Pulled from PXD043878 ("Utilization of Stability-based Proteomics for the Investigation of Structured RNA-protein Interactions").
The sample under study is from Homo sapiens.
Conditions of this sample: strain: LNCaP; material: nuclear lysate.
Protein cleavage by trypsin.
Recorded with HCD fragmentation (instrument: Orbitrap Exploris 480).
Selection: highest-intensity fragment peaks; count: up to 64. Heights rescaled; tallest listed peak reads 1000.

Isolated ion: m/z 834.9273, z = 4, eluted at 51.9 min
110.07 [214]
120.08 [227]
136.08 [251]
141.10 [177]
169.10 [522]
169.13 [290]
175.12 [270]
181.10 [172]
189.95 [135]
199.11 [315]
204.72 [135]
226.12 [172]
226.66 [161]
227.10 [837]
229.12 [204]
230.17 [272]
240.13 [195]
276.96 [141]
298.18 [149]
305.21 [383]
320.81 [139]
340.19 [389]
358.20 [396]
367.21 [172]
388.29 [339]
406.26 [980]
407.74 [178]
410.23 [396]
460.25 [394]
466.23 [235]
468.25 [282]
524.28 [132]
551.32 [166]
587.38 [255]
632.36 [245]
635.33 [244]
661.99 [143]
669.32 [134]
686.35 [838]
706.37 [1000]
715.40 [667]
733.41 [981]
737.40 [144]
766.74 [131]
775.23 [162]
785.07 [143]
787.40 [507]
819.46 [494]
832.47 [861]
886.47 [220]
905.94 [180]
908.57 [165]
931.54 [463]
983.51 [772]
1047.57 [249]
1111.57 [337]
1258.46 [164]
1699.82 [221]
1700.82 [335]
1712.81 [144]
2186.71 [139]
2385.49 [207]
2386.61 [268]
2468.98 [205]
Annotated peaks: y1+ = 175.12, PAA internal = 240.13, PVT internal = 298.18, intact tag = 305.21, PEL internal = 340.19, b1+ = 406.26, y4+ = 460.25, PAAPE internal = 466.23, PELQ internal = 468.25, b3+ = 632.36, y6-NH3+ = 669.32, y6+ = 686.35, b4-H2O+ = 715.40, b4+ = 733.41, y7+ = 787.40, b5+ = 832.47, y8+ = 886.47, b6+ = 931.54, y9+ = 983.51, y10+ = 1111.57, y16+ = 1699.82, y16+ M+1 = 1700.82
Suggested sequence: [TMTpro]-TPETVVPAAPELQPSTSTDQPVTPEPTSR
Estimated probability: 90%
Precursor mass error: -7.7 ppm; Share of listed intensity explained: 48%; Backbone bonds with an ion: 13 of 28; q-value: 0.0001; Protein match: Mediator of DNA damage checkpoint protein 1 (MDC1, Q14676); Observed mass: 3335.680 Da; Order not fixed by the main ion series: P2-E3, P7-Q13, P14-D19, P24-E25, P26-S28